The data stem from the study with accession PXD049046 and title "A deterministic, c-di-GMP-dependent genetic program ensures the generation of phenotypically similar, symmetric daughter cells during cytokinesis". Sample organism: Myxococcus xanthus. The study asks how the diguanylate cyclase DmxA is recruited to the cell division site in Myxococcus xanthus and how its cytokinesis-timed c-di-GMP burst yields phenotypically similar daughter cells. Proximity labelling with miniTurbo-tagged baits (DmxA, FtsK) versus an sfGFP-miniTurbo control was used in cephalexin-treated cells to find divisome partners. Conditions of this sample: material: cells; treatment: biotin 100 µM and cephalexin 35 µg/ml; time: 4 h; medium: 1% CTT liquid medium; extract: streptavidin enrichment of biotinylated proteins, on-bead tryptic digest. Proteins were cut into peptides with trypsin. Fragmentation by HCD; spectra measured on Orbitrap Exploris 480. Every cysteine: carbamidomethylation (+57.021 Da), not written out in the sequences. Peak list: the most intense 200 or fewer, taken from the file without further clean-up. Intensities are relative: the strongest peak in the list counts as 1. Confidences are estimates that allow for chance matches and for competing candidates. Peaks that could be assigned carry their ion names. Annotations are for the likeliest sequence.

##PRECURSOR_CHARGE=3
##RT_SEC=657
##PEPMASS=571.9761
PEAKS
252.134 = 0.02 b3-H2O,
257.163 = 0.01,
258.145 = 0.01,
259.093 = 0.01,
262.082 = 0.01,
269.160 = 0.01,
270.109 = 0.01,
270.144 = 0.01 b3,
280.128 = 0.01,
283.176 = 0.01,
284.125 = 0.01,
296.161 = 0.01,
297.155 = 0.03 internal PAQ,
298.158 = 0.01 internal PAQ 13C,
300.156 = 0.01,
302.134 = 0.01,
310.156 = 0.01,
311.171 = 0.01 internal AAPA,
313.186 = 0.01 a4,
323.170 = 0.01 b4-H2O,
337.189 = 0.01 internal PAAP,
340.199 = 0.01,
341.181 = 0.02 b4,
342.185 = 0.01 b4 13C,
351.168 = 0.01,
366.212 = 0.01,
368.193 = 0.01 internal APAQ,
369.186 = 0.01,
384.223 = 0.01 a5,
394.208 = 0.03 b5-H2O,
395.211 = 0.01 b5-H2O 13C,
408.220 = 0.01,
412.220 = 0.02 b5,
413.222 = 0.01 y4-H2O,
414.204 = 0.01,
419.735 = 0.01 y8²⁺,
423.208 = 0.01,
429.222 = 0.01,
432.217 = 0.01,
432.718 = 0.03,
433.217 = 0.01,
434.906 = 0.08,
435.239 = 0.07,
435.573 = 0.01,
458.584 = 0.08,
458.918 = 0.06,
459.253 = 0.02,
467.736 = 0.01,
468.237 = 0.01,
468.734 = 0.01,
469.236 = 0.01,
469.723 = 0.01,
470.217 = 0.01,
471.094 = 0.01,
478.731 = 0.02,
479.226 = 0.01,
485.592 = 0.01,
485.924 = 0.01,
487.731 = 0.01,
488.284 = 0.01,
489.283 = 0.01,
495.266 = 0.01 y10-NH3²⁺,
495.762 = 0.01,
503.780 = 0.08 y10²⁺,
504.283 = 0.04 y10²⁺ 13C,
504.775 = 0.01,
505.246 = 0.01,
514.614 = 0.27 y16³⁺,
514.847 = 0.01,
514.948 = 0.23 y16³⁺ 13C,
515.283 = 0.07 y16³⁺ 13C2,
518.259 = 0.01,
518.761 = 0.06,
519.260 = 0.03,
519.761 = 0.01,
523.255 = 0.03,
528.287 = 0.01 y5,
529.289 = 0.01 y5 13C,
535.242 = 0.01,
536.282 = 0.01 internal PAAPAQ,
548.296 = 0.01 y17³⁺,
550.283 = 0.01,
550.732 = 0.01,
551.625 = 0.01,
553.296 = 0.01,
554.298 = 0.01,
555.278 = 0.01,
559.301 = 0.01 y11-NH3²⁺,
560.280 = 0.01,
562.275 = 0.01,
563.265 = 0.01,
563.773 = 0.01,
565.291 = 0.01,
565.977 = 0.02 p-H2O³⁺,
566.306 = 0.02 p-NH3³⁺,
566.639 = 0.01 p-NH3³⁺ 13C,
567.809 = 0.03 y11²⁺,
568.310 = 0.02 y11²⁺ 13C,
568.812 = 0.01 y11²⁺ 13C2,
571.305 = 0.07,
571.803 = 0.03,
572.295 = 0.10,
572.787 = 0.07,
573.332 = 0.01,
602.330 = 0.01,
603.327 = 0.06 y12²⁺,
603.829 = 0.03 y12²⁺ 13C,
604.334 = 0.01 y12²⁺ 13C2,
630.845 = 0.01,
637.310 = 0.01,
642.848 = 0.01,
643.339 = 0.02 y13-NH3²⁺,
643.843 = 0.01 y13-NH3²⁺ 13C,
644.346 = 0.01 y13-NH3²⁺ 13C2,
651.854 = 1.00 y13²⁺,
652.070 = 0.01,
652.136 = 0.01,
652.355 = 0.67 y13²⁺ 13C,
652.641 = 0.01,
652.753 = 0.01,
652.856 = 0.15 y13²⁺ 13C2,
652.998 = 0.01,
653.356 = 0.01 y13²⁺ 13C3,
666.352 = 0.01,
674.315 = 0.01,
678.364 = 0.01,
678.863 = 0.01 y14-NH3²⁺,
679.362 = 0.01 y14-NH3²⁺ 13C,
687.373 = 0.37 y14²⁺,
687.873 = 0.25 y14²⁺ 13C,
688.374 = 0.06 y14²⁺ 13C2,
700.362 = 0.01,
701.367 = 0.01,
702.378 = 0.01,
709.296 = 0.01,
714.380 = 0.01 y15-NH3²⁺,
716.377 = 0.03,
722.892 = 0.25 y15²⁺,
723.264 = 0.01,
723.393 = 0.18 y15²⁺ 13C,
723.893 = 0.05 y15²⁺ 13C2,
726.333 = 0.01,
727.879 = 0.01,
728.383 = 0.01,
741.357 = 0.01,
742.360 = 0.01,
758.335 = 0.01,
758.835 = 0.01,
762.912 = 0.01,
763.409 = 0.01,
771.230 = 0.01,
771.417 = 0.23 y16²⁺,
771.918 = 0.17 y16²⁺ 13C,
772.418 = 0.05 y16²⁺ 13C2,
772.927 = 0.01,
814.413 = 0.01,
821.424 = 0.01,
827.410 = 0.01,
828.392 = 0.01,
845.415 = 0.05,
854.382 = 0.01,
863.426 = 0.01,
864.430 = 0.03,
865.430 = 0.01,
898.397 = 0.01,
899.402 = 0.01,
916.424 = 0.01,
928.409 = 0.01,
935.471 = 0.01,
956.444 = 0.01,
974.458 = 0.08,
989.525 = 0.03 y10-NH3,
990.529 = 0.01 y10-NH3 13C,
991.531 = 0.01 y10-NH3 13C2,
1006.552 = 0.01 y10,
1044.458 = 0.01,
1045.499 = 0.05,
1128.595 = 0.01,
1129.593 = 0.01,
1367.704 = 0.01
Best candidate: ATPAAPAQPAGPRPNAAR, probability 90%
Chemical formula: C73H120N26O22 | Monoisotopic mass: 1712.9070 Da | Precursor mass error: -0.3 ppm | Bonds covered: 10 of 17 | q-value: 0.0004 | Organism: Myxococcus xanthus | Observed mass: 1712.906 Da